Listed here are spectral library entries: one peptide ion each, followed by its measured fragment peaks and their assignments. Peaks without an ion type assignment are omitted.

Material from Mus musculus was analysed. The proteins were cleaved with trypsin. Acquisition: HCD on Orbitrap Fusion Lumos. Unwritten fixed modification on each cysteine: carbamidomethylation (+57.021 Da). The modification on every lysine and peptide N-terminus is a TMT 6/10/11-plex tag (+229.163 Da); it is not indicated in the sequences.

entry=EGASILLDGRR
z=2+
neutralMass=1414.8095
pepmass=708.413
#ProductMz	RA	ion
175.119	100	y1
230.170	62	cleaved tag
331.218	18	y2
359.213	24	b1
371.215	15	y3-NH3
388.241	25	y3
416.234	16	b2
487.272	14	b3
574.303	35	b4
621.357	42	b10++
687.388	44	b5
699.407	100	precursor-H2O++
699.898	42	precursor-NH3++
800.471	37	b6
913.554	17	b7
1028.581	64	b8
1223.687	17	b10-H2O
1241.698	24	b10
Est. probability: 99%

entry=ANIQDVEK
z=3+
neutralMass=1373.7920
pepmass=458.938
#ProductMz	RA	ion
230.170	18	cleaved tag
244.093	3	QD internal
244.157	2	y2-H2O++
273.212	5	a1
301.207	17	b1
376.276	32	y1
387.256	11	a2
415.250	100	b2
487.308	9	y2-H2O
500.340	22	a3
505.318	53	y2
528.335	24	b3
604.387	12	y3
628.398	2	a4
656.393	7	b4
701.403	2	y4-H2O
719.414	17	y4
754.393	6	b5-NH3
771.419	32	b5
830.445	2	y5-NH3
Est. probability: 99%

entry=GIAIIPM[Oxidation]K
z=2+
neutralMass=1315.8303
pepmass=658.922
#ProductMz	RA	ion
230.170	25	cleaved tag
287.192	12	b1
372.281	14	a2
376.276	16	y1
400.275	19	b2
443.318	6	a3
459.313	4	y2-CH4SO
471.313	41	b3
556.365	68	y3-CH4SO
556.401	16	a4
584.396	61	b4
620.364	13	y3
626.923	100	precursor-CH4SO++
669.449	17	y4-CH4SO
669.486	12	a5
697.480	45	b5
733.446	3	y4
782.532	5	y5-CH4SO
853.570	9	y6-CH4SO
Est. probability: 99%